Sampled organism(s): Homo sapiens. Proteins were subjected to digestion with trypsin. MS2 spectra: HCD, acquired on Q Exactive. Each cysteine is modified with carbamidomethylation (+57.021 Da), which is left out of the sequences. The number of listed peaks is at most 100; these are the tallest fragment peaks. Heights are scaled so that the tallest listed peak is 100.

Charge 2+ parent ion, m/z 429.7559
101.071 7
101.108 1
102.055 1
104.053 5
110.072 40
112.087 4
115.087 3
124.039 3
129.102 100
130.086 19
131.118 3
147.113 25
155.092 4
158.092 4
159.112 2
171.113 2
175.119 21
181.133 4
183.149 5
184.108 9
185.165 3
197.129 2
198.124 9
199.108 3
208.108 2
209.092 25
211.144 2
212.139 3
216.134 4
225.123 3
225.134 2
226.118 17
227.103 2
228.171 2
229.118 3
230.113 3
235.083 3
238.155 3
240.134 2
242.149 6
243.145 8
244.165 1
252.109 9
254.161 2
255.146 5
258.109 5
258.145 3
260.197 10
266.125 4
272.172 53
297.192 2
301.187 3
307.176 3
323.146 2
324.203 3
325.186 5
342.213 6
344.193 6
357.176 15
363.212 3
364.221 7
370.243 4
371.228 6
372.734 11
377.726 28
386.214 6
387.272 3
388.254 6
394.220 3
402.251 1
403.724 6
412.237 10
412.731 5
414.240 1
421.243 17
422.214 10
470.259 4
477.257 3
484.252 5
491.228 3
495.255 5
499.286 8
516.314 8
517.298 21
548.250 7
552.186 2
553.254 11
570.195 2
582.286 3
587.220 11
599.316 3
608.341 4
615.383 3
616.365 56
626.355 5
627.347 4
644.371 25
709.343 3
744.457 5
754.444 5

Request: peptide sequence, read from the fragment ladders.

The 2+ precursor ion, m/z 429.7559, has neutral mass 857.497 Da.

y series, reading in from the C-terminus, initial value water plus a proton (19.018):
y1 147.113: +128.095 = K
y2 260.197: +113.084 = L/I
y3 388.254: +128.057 = Q
y4 517.298: +129.044 = E
y5 616.365: +99.067 = V
y6 744.457: +128.092 = K
From the last y ion up to MH+: 114.05 = N

b series from the N-terminal end, starting value H+ (1.007):
b2 243.145: +242.138 = a gap that fits E + L/I, or K + N (order open)
b3 342.213: +99.068 = V
b5 599.316: +257.103 = a gap that fits A + W, or C(+57.02) + P, or E + Q (order open)
Final b -> MH+ less water: 241.18 = a gap that fits K + L/I (order open)

The peptide assignment is NKVEQLK, for which the calculated mass is 857.497 Da. The mass differences alone cannot distinguish L from I.

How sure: confident
What each peak is:
129.102 → y1-H2O
616.365 → y5
147.113 → y1
517.298 → y4
130.086 → y1-NH3
421.243 → parent-NH3^2
226.118 → b2-NH3
357.176 → internal VEQ
372.734 → y6^2
260.197 → y2
499.286 → y4-H2O
243.145 → b2
364.221 → y6-NH3^2
101.071 → imm. Q
388.254 → y3
342.213 → b3
371.228 → y3-NH3
744.457 → y6
325.186 → b3-NH3
470.259 → internal VEQL
370.243 → y3-H2O
324.203 → b3-H2O
582.286 → b5-NH3
599.316 → b5
225.134 → b2-H2O
102.055 → imm. E
101.108 → imm. K